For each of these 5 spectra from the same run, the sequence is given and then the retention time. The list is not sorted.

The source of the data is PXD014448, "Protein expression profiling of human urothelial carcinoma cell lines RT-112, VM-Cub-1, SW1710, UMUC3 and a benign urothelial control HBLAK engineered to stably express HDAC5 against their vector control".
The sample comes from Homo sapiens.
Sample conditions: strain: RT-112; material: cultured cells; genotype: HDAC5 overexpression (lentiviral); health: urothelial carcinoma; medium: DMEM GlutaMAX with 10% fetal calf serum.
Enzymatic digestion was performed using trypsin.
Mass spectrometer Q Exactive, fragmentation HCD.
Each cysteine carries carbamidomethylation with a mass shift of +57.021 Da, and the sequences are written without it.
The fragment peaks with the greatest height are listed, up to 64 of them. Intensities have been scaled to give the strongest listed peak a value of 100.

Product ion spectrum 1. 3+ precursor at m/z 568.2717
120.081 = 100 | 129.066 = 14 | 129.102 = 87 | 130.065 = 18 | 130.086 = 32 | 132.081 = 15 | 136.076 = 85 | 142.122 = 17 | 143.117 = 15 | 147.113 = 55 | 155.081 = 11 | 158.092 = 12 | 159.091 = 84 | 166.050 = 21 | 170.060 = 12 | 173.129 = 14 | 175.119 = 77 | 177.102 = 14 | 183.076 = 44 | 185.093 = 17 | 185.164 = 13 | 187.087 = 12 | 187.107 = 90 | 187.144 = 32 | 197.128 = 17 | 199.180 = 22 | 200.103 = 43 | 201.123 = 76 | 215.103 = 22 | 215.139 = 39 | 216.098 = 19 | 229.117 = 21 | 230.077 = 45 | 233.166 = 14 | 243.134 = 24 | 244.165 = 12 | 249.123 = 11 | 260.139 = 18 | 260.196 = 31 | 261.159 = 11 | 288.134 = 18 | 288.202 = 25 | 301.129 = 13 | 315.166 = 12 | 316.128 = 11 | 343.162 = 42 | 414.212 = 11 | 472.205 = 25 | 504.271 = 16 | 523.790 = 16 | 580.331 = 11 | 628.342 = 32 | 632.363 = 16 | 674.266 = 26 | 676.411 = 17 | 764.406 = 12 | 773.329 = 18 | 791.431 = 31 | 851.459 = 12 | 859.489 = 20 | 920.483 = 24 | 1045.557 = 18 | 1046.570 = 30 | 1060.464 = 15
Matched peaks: 159.091 [imm(W)], 175.119 [y(1)+], 215.139 [b(2)+], 187.144 [a(2)+], 674.266 [y(5)+], 472.205 [y(3)+], 773.329 [y(6)+], 197.128 [b(2)-H2O+], 1060.464 [y(8)+], 158.092 [y(1)-NH3+]
Match: ITWEITWVSDHCR
Assignment confidence: firm, 99%
Recorded at 70.2 min

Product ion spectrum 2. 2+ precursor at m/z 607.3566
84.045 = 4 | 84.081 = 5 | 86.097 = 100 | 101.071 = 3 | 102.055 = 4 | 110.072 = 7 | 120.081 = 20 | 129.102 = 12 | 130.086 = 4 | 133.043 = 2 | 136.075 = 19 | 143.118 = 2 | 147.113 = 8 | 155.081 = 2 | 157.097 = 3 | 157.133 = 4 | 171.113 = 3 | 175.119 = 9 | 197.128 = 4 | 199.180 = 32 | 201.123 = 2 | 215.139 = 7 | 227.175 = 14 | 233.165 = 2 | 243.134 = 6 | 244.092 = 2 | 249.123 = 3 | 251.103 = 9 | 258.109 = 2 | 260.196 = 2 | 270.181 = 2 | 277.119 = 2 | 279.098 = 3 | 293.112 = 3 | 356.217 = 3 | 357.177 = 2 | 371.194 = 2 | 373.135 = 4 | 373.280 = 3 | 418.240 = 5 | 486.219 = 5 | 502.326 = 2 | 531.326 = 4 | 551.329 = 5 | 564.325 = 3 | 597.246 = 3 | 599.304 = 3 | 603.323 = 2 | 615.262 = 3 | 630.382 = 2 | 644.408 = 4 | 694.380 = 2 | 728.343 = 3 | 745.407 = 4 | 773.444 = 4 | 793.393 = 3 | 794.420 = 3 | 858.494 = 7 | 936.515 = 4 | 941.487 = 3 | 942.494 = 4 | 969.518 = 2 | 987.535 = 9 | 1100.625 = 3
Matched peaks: 86.097 [imm(L/I)], 199.180 [a(2)+], 227.175 [b(2)+], 129.102 [y(1)-H2O+], 987.535 [y(8)+], 147.113 [y(1)+], 858.494 [y(7)+], 215.139 [internal-LE-CO], 243.134 [internal-LE], 84.081 [imm(K-NH3)], 486.219 [internal-ELDQ], 84.045 [imm(E-H2O)], 130.086 [y(1)-NH3+], 373.135 [internal-DQE], 102.055 [imm(E)], 745.407 [y(6)+], 356.217 [b(3)+], 373.280 [y(3)+], 1100.625 [y(9)+], 101.071 [imm(Q)], 244.092 [internal-DQ], 260.196 [y(2)+], 630.382 [y(5)+], 502.326 [y(4)+], 969.518 [y(8)-H2O+], 694.380 [b(6)-H2O+], 371.194 [internal-QEL], 357.177 [internal-LDQ], 258.109 [internal-QE]
Match: ILELDQELIK
Assignment confidence: firm, 99%
Recorded at 73.0 min

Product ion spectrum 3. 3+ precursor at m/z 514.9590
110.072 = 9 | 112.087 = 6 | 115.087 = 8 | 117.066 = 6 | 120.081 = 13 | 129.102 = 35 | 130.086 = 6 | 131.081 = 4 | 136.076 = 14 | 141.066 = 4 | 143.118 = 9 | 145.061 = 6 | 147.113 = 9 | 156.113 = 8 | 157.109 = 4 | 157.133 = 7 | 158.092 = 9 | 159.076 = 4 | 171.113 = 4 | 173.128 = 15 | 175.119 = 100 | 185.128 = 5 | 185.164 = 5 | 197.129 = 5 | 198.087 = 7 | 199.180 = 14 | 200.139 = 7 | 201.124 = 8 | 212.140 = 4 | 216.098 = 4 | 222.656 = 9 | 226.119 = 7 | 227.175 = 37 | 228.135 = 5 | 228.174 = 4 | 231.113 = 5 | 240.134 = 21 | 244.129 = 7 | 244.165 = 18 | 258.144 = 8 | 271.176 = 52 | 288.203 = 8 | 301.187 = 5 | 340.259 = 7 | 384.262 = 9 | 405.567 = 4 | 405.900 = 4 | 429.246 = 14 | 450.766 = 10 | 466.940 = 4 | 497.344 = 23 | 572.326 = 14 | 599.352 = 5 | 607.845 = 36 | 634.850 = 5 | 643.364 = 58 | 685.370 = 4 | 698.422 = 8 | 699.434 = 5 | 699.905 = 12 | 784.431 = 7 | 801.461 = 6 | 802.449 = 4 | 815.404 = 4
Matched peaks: 175.119 [y(1)+], 643.364 [y(11)++], 607.845 [y(10)++], 240.134 [b(3)-H2O+], 173.128 [internal-SL-CO], 572.326 [y(9)++], 429.246 [y(11)+++], 699.905 [y(12)++], 450.766 [y(7)++], 222.656 [y(3)++], 158.092 [y(1)-NH3+], 201.124 [internal-SL], 258.144 [b(3)+], 784.431 [y(6)-NH3+], 157.133 [internal-LA-CO], 244.129 [internal-DK], 117.066 [a(2)+], 145.061 [b(2)+], 801.461 [y(6)+], 112.087 [imm(R-NH3)], 185.128 [internal-LA], 634.850 [y(11)-NH3++], 157.109 [y(1)-H2O+], 466.940 [y(12)+++]
Match: GSLAADKVVEEIRR
Assignment confidence: firm, 99%
Recorded at 26.4 min

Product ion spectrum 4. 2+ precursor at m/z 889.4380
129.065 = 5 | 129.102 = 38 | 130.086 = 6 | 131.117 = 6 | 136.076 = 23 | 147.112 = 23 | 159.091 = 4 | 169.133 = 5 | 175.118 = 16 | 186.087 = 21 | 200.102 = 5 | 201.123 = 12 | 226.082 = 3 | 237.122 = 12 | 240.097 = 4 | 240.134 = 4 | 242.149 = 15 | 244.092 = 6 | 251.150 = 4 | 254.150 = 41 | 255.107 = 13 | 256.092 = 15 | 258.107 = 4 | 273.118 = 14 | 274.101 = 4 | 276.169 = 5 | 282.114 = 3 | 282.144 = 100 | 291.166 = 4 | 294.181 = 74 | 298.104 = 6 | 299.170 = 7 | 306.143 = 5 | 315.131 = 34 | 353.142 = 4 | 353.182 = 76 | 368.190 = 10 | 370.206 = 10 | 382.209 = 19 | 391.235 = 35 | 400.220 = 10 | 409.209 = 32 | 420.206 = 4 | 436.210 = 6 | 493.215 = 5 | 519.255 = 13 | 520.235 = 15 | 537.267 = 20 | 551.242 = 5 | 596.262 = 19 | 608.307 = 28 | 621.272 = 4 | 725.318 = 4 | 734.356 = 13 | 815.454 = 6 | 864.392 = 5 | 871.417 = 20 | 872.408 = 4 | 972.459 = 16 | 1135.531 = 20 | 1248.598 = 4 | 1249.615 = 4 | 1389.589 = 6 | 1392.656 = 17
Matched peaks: 136.076 [imm(Y)], 186.087 [b(2)+], 1135.531 [y(9)+], 871.417 [y(7)+], 1392.656 [y(12)+], 175.118 [y(1)+], 972.459 [y(8)+], 256.092 [b(3)-NH3+], 273.118 [b(3)+], 255.107 [b(3)-H2O+], 734.356 [y(6)+], 368.190 [b(4)-H2O+], 299.170 [internal-LQG], 493.215 [y(4)+], 276.169 [y(2)+], 621.272 [y(5)+], 1248.598 [y(10)+]
Match: GQSLGSLYTHLQGCTR
Assignment confidence: firm, 99%
Recorded at 35.0 min

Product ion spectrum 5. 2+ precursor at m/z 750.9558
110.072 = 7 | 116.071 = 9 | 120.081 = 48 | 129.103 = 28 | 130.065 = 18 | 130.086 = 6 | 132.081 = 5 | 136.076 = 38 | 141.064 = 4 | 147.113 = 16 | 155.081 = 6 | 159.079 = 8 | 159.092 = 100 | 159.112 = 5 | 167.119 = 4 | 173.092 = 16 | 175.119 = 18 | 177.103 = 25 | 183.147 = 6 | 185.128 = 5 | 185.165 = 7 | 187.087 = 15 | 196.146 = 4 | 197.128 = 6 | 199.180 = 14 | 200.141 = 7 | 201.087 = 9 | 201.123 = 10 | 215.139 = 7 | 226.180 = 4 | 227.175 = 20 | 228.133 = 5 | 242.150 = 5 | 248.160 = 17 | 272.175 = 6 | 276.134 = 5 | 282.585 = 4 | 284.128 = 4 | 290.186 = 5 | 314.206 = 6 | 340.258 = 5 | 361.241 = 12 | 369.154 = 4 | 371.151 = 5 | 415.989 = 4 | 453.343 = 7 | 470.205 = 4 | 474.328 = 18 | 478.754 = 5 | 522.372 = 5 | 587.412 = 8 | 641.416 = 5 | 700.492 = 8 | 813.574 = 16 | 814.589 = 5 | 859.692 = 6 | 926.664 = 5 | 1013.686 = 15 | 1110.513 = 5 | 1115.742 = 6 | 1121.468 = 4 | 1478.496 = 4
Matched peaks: 159.092 [imm(W)], 129.103 [y(1)-H2O+], 474.328 [y(4)+], 248.160 [y(2)+], 147.113 [y(1)+], 813.574 [y(7)+], 173.092 [a(2)+], 1013.686 [y(9)+], 361.241 [y(3)+], 201.087 [b(2)+], 587.412 [y(5)+], 700.492 [y(6)+], 453.343 [internal-LLLL], 130.086 [y(1)-NH3+], 314.206 [internal-SLL], 340.258 [internal-LLL], 926.664 [y(8)+], 369.154 [b(3)-H2O+], 470.205 [b(4)-H2O+]
Match: EAWTSLLLLLLTK
Assignment confidence: firm, 99%
Recorded at 132.5 min